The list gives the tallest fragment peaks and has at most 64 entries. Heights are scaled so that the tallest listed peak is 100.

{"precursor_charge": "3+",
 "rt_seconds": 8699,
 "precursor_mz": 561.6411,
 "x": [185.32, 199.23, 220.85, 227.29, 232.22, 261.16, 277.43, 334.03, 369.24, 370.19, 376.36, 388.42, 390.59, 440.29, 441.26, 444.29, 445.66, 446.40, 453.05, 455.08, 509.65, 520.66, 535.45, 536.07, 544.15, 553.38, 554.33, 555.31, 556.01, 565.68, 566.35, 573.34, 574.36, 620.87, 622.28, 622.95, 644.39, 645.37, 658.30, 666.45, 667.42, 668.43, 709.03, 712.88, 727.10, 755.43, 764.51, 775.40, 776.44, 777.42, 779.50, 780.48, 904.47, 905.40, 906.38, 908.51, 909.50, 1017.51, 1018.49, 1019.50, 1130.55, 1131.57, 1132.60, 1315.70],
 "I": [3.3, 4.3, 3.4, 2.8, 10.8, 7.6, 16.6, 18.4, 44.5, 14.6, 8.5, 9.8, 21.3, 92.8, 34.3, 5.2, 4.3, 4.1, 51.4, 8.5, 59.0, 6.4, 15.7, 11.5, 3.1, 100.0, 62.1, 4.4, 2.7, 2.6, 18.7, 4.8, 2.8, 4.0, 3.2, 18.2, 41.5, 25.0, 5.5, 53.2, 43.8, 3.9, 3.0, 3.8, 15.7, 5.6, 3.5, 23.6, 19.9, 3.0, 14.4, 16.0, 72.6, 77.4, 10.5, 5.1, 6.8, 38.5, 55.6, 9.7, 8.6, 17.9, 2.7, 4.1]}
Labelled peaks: 232.22 y2 | 369.24 y3 | 185.32 y3++ | 440.29 y4 | 220.85 y4++ | 553.38 y5 | 277.43 y5++ | 666.45 y6 | 334.03 y6++ | 779.50 y7 | 390.59 y7++ | 908.51 y8 | 455.08 y8++ | 444.29 b2 | 573.34 b3 | 644.39 b4 | 775.40 b5 | 388.42 b5++ | 904.47 b6 | 453.05 b6++ | 1017.51 b7 | 509.65 b7++ | 1130.55 b8 | 370.19 y3 13C | 441.26 y4 13C
Possible peptides:
1. (tmt)-VDEAMELIIAHGR [very strong, 99%]
Share of listed intensity explained: 59% | Bond coverage: 10 of 12 | Source protein: E3 ubiquitin-protein ligase UBR5 (UBR5, O95071) | Location: 2442-2454 | Species: Homo sapiens

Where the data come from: The sample was taken from Homo sapiens. Recorded for this sample: run type: fraction series; strain: Jurkat; material: cells; health: T-cell acute lymphoblastic leukemia cell line; time: 4 hours; tmt channels: vehicle (DMSO) x3, ALV1 1 µM, ALV2 1 µM; fraction: 5. Proteins were cut into peptides with trypsin. How were the spectra acquired? On Orbitrap Fusion Lumos, using CID. Fragments were measured at unit resolution, so match them within 0.5 m/z.